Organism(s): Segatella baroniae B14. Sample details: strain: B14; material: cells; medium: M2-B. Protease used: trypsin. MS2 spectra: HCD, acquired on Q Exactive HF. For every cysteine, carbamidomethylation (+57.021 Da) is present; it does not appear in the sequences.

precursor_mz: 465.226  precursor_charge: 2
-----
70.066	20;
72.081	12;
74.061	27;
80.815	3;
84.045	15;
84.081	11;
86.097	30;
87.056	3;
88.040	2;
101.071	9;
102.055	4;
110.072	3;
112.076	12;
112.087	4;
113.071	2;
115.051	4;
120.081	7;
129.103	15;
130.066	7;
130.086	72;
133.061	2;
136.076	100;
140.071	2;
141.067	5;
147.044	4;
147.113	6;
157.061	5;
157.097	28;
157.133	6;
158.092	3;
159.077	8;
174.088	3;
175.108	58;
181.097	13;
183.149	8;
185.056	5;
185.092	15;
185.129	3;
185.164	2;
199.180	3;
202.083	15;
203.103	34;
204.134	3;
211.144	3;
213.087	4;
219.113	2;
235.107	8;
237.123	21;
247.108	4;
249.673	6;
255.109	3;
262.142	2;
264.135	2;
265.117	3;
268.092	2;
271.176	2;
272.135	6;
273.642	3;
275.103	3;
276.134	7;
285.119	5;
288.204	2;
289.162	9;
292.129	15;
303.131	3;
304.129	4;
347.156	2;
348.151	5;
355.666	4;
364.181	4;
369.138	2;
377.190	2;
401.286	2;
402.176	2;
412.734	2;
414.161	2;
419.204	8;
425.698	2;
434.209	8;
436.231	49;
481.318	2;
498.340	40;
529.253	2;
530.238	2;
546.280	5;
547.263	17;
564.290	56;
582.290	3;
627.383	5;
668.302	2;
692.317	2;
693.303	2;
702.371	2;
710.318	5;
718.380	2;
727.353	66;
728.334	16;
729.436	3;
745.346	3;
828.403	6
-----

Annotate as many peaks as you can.
289.162 → y2+
436.231 → y3+
564.290 → y4+
727.353 → y5+
364.181 → y5++
828.403 → y6+
203.103 → b2+
158.092 → y1-NH3+
272.135 → y2-NH3+
419.204 → y3-NH3+
546.280 → y4-H2O+
547.263 → y4-NH3+
355.666 → y5-NH3++
185.092 → b2-H2O+
74.061 → a1+
175.108 → a2+
237.123 → internal TY-CO
247.108 → internal TY-H2O
264.135 → internal YQ-CO
265.117 → internal TY
276.134 → internal QF
292.129 → internal YQ
84.045 → imm. Q-NH3
87.056 → imm. N
101.071 → imm. Q
112.087 → imm. R-NH3
120.081 → imm. F
136.076 → imm. Y

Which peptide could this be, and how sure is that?
TTYQFNR (firm, 99%)

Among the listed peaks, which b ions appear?
b2.

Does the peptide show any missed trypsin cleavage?
No missed cleavages.